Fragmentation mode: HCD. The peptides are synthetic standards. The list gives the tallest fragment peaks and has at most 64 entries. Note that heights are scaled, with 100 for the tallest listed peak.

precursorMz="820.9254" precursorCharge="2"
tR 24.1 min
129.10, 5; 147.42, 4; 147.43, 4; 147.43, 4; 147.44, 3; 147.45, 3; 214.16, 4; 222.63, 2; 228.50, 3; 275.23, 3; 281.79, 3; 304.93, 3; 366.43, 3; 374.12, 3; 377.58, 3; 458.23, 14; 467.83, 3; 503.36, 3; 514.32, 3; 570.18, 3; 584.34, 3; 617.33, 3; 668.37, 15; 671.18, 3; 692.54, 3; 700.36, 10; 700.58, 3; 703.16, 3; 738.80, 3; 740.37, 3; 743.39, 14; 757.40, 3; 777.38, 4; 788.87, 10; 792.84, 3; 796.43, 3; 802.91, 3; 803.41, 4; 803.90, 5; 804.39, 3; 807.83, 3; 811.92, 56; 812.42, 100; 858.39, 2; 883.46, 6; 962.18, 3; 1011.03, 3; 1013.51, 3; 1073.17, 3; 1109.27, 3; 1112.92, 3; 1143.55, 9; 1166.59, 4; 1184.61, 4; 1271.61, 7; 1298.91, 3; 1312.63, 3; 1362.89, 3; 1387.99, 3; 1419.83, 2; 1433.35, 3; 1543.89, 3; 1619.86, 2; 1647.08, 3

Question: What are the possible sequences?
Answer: QLKQMESQPLPGER (secure)

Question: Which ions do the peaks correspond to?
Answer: a_2 214.16; y_4 458.23; y_6 668.37; y_12^2+ 700.36; b_6-H2O 740.37; y_7 796.43; parent-H2O^2+ 811.92; parent-NH3^2+ 812.42; y_8 883.46; y_10 1143.55; b_10-NH3 1166.59; y_11 1271.61

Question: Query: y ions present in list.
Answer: y4, y6, y7, y8, y10, y11 and y12.

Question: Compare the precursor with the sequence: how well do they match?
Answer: We calculate m/z 820.9249, so the error is +0.6 ppm.

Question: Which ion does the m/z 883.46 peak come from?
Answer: At m/z 883.46: y_8, corresponding to the last 8 residues (SQPLPGER), charge 1+.